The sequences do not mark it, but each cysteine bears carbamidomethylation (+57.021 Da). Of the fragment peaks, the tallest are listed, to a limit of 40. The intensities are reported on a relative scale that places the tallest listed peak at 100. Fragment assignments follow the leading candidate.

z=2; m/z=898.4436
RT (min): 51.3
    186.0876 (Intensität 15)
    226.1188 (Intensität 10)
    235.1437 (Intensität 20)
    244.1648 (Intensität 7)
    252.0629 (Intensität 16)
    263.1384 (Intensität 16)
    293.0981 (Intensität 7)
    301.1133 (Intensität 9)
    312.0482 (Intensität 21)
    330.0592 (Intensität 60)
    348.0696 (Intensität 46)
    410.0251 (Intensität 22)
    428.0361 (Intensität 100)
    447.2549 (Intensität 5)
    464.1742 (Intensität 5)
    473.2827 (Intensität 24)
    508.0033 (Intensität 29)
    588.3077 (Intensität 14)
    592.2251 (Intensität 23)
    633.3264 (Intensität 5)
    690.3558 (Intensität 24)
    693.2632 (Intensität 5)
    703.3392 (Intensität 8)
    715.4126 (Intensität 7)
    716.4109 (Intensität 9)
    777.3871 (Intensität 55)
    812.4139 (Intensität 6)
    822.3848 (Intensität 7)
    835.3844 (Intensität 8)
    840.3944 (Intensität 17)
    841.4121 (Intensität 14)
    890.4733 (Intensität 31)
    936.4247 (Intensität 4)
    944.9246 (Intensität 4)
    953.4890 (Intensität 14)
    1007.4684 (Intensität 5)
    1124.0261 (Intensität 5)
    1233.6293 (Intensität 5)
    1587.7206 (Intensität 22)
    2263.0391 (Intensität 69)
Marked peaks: {"y2 +PK": 244.1648, "y7": 835.3844, "y8 +T": 936.4247, "y9 +A": 1007.4684, "y11 +II": 1233.6293, "y15++": 841.4121, "b2 +NA": 186.0876, "b3 +D": 301.1133, "b4 +Y": 464.1742}
Peptide: NADYVIIATPTDYDPK (probable)
Mods: none; Intensity explained: 9%; Bonds covered: 9 of 15; Observed mass: 1794.873 Da

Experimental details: Peptides were produced with trypsin as the protease.